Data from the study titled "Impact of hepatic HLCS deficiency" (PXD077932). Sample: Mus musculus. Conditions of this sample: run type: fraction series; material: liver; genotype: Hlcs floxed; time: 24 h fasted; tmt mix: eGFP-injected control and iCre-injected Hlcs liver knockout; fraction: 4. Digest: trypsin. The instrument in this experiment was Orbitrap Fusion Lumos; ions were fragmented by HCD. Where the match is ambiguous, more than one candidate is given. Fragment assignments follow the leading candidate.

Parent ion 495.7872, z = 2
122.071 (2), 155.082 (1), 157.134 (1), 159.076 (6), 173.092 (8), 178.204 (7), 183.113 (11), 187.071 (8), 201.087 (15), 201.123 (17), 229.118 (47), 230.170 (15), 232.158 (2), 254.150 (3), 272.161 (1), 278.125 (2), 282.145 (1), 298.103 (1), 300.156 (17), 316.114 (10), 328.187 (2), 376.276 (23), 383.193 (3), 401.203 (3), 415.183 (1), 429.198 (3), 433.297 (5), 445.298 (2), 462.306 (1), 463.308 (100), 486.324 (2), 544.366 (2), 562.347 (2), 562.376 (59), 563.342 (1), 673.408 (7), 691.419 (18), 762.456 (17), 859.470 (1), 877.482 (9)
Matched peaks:
mz,ion
159.076,internal DA-CO
173.092,internal AE-CO
187.071,internal DA
201.087,internal AE
201.123,a2
229.118,b2
230.170,cleaved tag
272.161,a3
282.145,b3-H2O
298.103,internal DAE-H2O
300.156,b3
316.114,internal DAE
376.276,y1
401.203,a4
415.183,internal DAEV
429.198,b4
445.298,y2-H2O
463.308,y2
544.366,y3-H2O
562.376,y3
673.408,y4-H2O
691.419,y4
762.456,y5
859.470,y6-H2O
877.482,y6
Likeliest peptide: LDAEVSK[TMT6plex]
Conf.: very high
PTMs: a TMT 6/10/11-plex tag on K7
Calculated monoisotopic mass: 989.5596 Da
Mass error: +0.2 ppm
Cleavages seen: 6 of 6
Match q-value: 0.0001
Protein match: Catenin alpha-1 (Ctnna1, P26231)
Organism: Mus musculus
Residues the ladder does not order: none